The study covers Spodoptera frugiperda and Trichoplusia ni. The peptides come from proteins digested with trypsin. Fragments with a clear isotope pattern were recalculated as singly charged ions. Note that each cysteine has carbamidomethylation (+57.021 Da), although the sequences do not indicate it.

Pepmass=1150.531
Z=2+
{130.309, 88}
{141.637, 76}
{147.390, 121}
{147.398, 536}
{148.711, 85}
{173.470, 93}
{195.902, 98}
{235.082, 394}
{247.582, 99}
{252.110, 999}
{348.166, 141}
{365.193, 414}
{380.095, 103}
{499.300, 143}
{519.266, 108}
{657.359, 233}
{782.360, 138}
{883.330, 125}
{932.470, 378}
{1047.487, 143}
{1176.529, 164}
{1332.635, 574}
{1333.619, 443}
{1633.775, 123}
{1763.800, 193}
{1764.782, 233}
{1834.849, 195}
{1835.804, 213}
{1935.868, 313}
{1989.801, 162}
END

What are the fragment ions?
* 235.082 = b2-NH3
* 252.110 = b2
* 348.166 = b3-NH3
* 365.193 = b3
* 499.300 = y4
* 519.266 = b5-H2O
* 782.360 = b7
* 932.470 = y9
* 1047.487 = y10
* 1176.529 = y11
* 1332.635 = y13
* 1763.800 = y16
* 1834.849 = y17
* 1935.868 = y18

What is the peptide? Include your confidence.
  NHLTAMNWGVEDTSGGMPLNR | 99%